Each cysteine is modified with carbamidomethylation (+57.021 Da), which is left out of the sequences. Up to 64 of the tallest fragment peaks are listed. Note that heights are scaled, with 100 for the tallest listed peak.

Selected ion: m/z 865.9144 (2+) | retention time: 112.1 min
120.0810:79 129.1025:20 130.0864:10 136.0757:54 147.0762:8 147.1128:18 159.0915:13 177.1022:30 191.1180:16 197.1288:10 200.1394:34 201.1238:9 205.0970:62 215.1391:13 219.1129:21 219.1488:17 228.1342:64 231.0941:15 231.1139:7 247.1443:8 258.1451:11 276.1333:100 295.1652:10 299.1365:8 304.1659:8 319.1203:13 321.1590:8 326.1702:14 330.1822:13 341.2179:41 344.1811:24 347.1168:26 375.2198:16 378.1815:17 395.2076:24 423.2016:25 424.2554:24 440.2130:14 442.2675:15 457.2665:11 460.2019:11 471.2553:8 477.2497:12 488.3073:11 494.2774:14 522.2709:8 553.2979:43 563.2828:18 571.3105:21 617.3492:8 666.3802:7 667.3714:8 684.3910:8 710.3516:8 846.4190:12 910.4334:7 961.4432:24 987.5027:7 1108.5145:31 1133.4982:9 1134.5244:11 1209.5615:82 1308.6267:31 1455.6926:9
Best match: GFAFVTFDNDEIVEK
How sure: 99%
Calculated monoisotopic mass: 1729.8199 Da
Share of listed intensity explained: 51%
Protein match: RRM domain-containing protein (NEMVEDRAFT_v1g35532, A7RG33)
Organism: Nematostella vectensis
Ion assignments: Imm-F 120.0810, y1-H2O+ 129.1025, y1-NH3+ 130.0864, y1+ 147.1128, a2+ 177.1022, int. FA-CO 191.1180, int. VT 201.1238, b2+ 205.0970, int. FA 219.1129, int. FV-CO 219.1488, int. FV 247.1443, y2-H2O+ 258.1451, b3+ 276.1333, y3+ 375.2198, a4+ 395.2076, b4+ 423.2016, y4+ 488.3073, a5+ 494.2774, b5+ 522.2709, y5+ 617.3492, y7+ 846.4190, y8+ 961.4432, y9+ 1108.5145, y10+ 1209.5615, y11+ 1308.6267

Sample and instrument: Sample species: Nematostella vectensis. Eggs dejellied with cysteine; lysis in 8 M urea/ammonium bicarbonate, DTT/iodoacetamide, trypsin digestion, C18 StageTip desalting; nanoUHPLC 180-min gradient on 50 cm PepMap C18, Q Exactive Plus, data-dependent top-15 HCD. The digesting enzyme was trypsin. Acquired with HCD fragmentation.